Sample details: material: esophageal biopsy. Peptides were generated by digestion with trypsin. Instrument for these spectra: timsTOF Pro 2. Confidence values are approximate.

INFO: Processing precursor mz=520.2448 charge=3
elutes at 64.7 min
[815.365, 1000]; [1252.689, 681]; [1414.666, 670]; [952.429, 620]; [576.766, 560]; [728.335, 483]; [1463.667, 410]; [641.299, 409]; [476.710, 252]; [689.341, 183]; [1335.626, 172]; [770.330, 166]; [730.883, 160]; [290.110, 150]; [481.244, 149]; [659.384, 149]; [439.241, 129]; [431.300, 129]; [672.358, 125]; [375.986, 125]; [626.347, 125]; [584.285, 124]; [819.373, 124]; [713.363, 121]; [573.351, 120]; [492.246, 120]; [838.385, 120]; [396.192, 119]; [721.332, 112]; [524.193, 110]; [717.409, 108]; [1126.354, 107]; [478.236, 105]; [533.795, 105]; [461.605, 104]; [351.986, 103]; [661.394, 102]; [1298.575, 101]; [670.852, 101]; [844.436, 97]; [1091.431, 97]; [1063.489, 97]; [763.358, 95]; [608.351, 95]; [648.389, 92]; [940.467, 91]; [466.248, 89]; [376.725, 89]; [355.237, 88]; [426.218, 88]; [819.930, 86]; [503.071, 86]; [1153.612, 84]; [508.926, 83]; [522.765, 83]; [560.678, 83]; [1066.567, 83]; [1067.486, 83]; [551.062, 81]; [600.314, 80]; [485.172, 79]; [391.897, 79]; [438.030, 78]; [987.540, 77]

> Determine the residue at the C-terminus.
That is phenylalanine (F).

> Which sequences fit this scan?
GSYVSIHSSGFRDF, probability 0.99

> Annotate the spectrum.
m/z 290.110: b3-H2O
m/z 476.710: y8++
m/z 576.766: y10++
m/z 584.285: y4
m/z 641.299: y5
m/z 728.335: y6
m/z 815.365: y7
m/z 952.429: y8
m/z 1414.666: y12

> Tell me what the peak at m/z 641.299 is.
The identity of the m/z 641.299 peak is y5: the last 5 residues (GFRDF), charge 1+.

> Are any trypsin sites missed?
Missed after R12; count 1.

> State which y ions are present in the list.
y4, y5, y6, y7, y8, y10 and y12.